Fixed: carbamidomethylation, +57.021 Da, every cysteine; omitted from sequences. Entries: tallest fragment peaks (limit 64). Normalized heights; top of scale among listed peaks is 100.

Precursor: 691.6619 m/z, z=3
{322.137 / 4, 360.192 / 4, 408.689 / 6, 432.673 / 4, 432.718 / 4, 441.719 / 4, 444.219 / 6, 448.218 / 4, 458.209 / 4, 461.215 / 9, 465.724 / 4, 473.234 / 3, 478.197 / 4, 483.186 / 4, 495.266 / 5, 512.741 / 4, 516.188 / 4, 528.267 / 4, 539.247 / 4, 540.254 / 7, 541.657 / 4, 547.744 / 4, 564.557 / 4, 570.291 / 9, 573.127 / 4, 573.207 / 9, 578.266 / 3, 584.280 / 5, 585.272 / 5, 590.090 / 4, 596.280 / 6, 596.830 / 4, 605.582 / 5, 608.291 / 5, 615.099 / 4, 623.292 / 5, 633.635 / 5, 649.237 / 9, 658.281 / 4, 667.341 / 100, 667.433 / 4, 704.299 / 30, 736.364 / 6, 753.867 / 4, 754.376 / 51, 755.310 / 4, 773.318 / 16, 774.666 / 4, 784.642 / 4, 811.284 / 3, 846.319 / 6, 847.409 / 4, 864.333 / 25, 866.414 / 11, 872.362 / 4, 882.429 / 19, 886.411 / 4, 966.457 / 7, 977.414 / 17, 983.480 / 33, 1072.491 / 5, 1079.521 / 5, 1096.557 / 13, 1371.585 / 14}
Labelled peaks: {"432.718": "y7-H2O++", "441.719": "y7++", "473.234": "y3+", "516.188": "b6-H2O+", "570.291": "y4+", "573.207": "b7-H2O+", "667.341": "y5+", "704.299": "b8+", "736.364": "y6-H2O+", "754.376": "y6+", "846.319": "b9-H2O+", "864.333": "b9+", "882.429": "y7+", "966.457": "y8-NH3+", "977.414": "b10+", "983.480": "y8+", "1072.491": "b11-H2O+", "1096.557": "y9+"}
Sequence: SGACGTGLCLLTQSPPYYK
Confidence in the match: high, 99%
Also possible: none
Molecular formula: C90H141N23O29S2; Calculated monoisotopic mass: 2071.9707 Da; Matched intensity: 60%; Bond coverage: 9 of 18; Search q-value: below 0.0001; Observed mass: 2071.964 Da; Residues whose order the peaks leave open: S1-L8, Y17-K19

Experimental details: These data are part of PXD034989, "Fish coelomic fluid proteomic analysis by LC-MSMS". The sample was digested using trypsin. The spectra were recorded on timsTOF Pro.